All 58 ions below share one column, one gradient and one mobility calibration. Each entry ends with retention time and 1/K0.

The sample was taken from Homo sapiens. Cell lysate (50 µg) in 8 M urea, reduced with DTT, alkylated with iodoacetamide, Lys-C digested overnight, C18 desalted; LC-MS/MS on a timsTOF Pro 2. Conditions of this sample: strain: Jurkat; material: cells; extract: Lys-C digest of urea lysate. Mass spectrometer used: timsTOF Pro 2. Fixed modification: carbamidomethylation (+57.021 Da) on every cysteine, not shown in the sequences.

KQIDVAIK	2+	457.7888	20.3	0.801
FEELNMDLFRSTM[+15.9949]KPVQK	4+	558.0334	34.3	0.826
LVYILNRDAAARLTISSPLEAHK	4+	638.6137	35.3	0.878
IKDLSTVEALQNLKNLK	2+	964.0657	34.6	1.249
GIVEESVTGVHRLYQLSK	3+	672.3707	34.7	0.890
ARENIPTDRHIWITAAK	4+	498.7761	25.5	0.800
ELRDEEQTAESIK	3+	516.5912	21.3	0.814
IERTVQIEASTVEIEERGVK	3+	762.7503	29.0	1.004
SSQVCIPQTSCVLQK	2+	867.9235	29.7	1.050
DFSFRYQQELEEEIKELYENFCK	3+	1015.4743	52.8	1.109
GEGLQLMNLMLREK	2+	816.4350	40.5	1.101
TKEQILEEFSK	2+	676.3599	28.7	0.939
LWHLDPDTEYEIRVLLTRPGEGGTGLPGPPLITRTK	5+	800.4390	45.3	1.028
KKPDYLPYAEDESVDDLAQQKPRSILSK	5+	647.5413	31.0	0.925
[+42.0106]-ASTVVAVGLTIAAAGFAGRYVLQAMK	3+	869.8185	56.8	1.091
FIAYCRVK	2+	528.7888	22.0	0.859
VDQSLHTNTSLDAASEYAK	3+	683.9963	26.6	0.876
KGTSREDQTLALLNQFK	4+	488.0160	34.2	0.768
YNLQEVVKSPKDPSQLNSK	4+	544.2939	27.2	0.843
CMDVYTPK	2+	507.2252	23.7	0.822
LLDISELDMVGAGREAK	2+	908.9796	38.2	1.167
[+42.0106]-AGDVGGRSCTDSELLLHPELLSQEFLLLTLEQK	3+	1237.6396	54.9	1.194
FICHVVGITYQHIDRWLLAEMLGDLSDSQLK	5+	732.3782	50.0	0.950
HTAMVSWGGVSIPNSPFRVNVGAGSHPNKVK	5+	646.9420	34.1	0.948
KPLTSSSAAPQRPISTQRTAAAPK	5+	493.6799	17.7	0.808
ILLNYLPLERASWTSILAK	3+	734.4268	47.8	0.897
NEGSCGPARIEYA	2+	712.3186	24.6	0.939
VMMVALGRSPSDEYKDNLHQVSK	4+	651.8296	28.2	0.873
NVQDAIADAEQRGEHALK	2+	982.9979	32.3	1.167
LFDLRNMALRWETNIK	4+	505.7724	42.6	0.804
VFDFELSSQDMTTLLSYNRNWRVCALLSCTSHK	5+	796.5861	46.8	0.971
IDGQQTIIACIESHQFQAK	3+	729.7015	37.4	0.966
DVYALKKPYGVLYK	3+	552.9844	29.6	0.837
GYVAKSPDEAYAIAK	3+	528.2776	24.8	0.821
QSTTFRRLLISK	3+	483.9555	25.4	0.743
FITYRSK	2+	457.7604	19.1	0.787
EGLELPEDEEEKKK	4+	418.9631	22.7	0.717
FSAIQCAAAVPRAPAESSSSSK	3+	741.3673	27.7	0.910
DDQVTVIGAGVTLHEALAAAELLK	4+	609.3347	51.8	0.865
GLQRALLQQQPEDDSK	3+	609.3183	24.5	0.838
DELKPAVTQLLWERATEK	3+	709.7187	37.2	0.937
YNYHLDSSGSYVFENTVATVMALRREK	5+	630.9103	42.8	0.868
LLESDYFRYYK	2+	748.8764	32.7	1.031
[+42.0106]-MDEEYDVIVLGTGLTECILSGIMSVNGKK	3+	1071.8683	56.8	1.221
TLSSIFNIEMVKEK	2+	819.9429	38.4	1.111
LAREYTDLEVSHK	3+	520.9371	22.1	0.786
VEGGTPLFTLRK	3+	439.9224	30.0	0.769
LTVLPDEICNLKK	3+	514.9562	32.6	0.788
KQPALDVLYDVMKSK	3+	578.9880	37.3	0.861
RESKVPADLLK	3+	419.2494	22.4	0.735
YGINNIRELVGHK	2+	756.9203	30.7	1.024
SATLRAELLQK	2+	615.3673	25.6	0.941
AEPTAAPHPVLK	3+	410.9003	20.8	0.759
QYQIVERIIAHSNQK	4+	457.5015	29.5	0.750
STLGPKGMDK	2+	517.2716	16.9	0.802
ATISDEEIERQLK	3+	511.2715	27.6	0.782
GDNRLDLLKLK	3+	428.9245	29.6	0.724
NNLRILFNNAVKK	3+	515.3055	28.5	0.791